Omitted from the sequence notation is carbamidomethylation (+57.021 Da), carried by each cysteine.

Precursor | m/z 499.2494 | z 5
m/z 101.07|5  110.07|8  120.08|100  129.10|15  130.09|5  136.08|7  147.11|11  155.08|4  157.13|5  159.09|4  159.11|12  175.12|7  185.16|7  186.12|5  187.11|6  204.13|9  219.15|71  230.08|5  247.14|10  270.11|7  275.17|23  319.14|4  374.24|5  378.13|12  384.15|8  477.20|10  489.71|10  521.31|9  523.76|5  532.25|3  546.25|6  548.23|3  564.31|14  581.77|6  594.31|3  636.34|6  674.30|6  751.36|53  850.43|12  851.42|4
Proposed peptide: SVEMHHEQLAQGVPGDNVGFNVK
Confidence: fairly high, 90%
PTMs: none
Theoretical neutral mass: 2491.1914 Da
Mass error: +7.7 ppm
Protein: Elongation factor 1-alpha (tef-1, Q01372)
Protein positions: 290-312
Protein's organism: Neurospora crassa
Measured neutral mass: 2491.211 Da
Fragment annotation:
m/z 101.07|5(imm Q)  110.07|8(imm H)  120.08|100(imm F)  129.10|15(y1-H2O)  130.09|5(y1-NH3)  136.08|7(unknown)  147.11|11(y1)  155.08|4(unknown)  157.13|5(unknown)  159.09|4(unknown)  159.11|12(a2)  175.12|7(unknown)  185.16|7(unknown)  186.12|5(unknown)  187.11|6(b2)  204.13|9(unknown)  219.15|71(unknown)  230.08|5(unknown)  247.14|10(unknown)  270.11|7(internal PGD)  275.17|23(unknown)  319.14|4(internal GFN)  374.24|5(unknown)  378.13|12(unknown)  384.15|8(internal PGDN)  477.20|10(unknown)  489.71|10(b8 2+)  521.31|9(unknown)  523.76|5(y10 2+)  532.25|3(unknown)  546.25|6(b9 2+)  548.23|3(unknown)  564.31|14(y5)  581.77|6(b10 2+)  594.31|3(unknown)  636.34|6(unknown)  674.30|6(b12 2+)  751.36|53(unknown)  850.43|12(unknown)  851.42|4(unknown)

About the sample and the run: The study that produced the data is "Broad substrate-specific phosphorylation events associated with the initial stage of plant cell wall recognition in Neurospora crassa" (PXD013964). Sample source (organism): Neurospora crassa. Conditions of this sample: strain: FGSC 2489; genotype: wild type; medium: Vogel's salts, pre-grown on 2% sucrose; treatment: glucomannodextrins; dose: 2 mM; time: 2 minute. The sample was digested using trypsin. The experiment used Q Exactive as its mass spectrometer.